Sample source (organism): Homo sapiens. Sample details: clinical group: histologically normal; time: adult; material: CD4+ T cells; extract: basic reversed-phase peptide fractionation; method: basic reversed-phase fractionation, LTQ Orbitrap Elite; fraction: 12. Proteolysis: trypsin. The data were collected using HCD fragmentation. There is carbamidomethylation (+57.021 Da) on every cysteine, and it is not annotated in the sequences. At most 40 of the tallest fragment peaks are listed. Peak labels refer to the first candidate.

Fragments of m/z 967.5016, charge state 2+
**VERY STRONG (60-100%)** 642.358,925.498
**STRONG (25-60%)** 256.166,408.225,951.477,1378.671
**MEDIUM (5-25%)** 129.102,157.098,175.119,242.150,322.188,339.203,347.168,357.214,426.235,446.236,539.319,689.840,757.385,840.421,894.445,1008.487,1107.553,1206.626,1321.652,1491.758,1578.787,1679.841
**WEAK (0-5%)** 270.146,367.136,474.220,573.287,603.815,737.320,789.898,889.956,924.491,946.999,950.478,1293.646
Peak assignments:
- 175.119: y1 +R
- 347.168: y3 +GD
- 446.236: y4 +V
- 642.358: y6 +PV
- 757.385: y7 +D
- 894.445: y8 +H
- 1008.487: y9 +N
- 1107.553: y10 +V
- 1206.626: y11 +V
- 603.815: y11++
- 1321.652: y12 +D
- 1378.671: y13 +G
- 689.840: y13++
- 1491.758: y14 +I
- 1578.787: y15 +S
- 789.898: y15++
- 1679.841: y16 +T
- 840.421: y16++
- 889.956: y17++ +V
- 129.102: int. VG-CO
- 157.098: int. VG
- 256.166: int. VVG
- 367.136: int. NHD
Sequence: [Acetyl]-LVTSIGDVVNHDPVVGDR
Confidence in the match: near certain
Could also be: -
Mods: acetylation on the N-terminus | Explained intensity: 59% | Bond coverage: 15 of 17 | Protein match: Glycogen phosphorylase, brain form (PYGB, P11216) | Position in protein: 623-640